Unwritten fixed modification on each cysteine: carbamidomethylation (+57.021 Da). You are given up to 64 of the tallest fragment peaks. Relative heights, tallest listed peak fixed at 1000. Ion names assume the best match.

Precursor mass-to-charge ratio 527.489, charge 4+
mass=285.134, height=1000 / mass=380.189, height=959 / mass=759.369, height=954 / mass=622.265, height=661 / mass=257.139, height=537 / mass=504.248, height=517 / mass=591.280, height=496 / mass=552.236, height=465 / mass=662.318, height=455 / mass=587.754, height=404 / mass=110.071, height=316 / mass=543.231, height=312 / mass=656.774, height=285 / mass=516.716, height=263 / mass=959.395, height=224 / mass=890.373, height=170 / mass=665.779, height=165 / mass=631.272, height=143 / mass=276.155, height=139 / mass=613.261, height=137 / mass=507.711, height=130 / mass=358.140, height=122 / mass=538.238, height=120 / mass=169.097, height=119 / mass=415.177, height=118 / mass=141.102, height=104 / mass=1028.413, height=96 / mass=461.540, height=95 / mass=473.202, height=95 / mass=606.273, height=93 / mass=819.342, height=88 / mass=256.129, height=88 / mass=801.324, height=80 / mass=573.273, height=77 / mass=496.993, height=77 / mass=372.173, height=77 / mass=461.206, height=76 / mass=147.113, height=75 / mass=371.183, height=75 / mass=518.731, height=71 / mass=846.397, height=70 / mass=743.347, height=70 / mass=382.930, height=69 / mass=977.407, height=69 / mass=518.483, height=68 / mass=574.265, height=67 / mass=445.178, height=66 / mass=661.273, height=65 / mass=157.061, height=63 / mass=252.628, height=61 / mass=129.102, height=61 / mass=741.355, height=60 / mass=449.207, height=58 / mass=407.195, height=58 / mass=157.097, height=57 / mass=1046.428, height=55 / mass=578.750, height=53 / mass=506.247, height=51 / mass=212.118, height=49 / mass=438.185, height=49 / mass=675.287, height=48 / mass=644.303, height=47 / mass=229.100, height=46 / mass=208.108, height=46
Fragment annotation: {"y1 +K": 147.113, "y2 +E": 276.155, "y3 +M": 407.195, "y4 +P": 504.248, "y4^2+": 252.628, "y5 +S": 591.280, "y6 +A": 662.318, "y7 +P": 759.369, "y7^2+": 380.189, "y8 +S": 846.397, "b2 +HF": 285.134, "b5 +PSH": 606.273, "b6^2+ +H": 372.173, "b8^2+ +SD": 473.202, "b9^2+ +S": 516.716, "b10^2+ +A": 552.236, "b11^2+ +A": 587.754, "b12^2+ +S": 631.272, "y1-H2O": 129.102, "y5-H2O": 573.273, "y6-H2O": 644.303, "y7-H2O": 741.355, "y7-H2O^2+": 371.183, "b9-H2O^2+": 507.711, "b10-H2O^2+": 543.231, "b11-H2O^2+": 578.750, "b12-H2O^2+": 622.265, "b13-H2O^2+": 665.779, "a2": 257.139, "internal-PA-CO": 141.102, "internal-PA": 169.097, "internal-PM": 229.100, "internal-SPA": 256.129, "internal-PME": 358.140, "internal-SPME": 445.178, "internal-PASPME": 613.261, "internal-PSHHSD": 661.273, "immonium H": 110.071}
Proposed sequence: HFPSHHSDSAASSPASPMEK, probability 99%
PTMs: none | Formula: C89H131N27O31S | Bonds covered: 15 of 19 | Taxon: Homo sapiens | Residues whose order the peaks leave open: H1-F2, P3-H5, S7-D8

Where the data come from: Biological source: Homo sapiens. The protease here was trypsin. Peptides were fragmented with HCD.